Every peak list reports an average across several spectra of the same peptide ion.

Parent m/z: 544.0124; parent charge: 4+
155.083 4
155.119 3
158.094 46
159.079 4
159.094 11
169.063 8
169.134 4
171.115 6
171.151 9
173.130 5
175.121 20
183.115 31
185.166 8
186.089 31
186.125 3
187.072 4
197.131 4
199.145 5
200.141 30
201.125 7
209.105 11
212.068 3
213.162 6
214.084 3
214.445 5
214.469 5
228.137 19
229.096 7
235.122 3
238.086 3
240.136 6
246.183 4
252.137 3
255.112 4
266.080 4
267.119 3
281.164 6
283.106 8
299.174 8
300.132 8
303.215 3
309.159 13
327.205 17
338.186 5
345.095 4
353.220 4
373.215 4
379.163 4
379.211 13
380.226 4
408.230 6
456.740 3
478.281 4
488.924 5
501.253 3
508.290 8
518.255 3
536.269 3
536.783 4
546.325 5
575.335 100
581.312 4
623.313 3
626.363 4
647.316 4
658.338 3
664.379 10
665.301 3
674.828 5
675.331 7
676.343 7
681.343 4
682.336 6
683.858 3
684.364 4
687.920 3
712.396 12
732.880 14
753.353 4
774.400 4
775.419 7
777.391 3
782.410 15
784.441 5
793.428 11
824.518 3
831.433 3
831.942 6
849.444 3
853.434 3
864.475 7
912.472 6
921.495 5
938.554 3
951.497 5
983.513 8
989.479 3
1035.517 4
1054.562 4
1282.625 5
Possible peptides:
  NANVVM[+15.9949]VM[+15.9949]GGNAAEAHPVGFR: 99%
Calculated monoisotopic mass: 2172.0204 Da
Matched intensity: 36%
Protein: Formate dehydrogenase, nitrate-inducible, major subunit (fdnG, P24183)
Species: Escherichia coli
Fragment annotation: 175.121: y(1) | 379.211: y(3) | 478.281: y(4) | 575.335: y(5) | 712.396: y(6) | 912.472: y(8) | 456.740: y(8)(2+) | 983.513: y(9) | 1054.562: y(10) | 1282.625: y(13) | 186.089: b(2) | 300.132: b(3) | 169.063: b(2)-NH3 | 283.106: b(3)-NH3 | 581.312: b(6)-CH4SO | 158.094: a(2) | 229.096: int(GGN)

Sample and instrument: The specimen is from Escherichia coli. The data were collected using HCD fragmentation.